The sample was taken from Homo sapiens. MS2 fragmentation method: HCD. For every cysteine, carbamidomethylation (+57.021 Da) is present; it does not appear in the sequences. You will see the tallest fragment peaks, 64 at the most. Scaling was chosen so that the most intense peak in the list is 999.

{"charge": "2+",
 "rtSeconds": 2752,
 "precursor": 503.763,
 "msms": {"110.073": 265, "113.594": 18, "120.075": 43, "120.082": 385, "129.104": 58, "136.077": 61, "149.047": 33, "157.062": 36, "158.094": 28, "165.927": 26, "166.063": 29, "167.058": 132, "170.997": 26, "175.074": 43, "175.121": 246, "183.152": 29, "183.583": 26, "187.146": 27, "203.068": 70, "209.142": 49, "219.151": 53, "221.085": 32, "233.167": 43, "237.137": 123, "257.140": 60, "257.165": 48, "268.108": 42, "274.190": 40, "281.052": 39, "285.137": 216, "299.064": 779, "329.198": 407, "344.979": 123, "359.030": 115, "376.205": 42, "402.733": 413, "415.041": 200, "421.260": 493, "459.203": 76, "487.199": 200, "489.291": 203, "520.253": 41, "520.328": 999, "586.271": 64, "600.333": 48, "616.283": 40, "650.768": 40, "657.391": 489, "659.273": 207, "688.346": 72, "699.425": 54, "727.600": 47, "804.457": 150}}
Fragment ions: {"y4": 520.328, "y3": 421.260, "y5": 657.391, "y6²⁺": 402.733, "y5²⁺": 329.198, "immonium F": 120.082, "immonium H": 110.073, "y1": 175.121, "int(FH)": 285.137, "b4": 487.199, "y6": 804.457, "int(HV)": 237.137, "a4": 459.203, "b2": 203.068, "b5": 586.271, "int(FH-CO)": 257.140, "int(HV-CO)": 209.142, "y2-NH3": 257.165, "a2": 175.074, "y2": 274.190, "y1-NH3": 158.094}
Candidates, best first: {"SDFHVFVR": "99%"}
Elemental formula: C47H67N13O12; Calculated monoisotopic mass: 1005.5032 Da; From protein: Monoglyceride lipase (MGLL, Q99685); Position in protein: 91-98; Organism: Homo sapiens; Observed mass: 1005.511 Da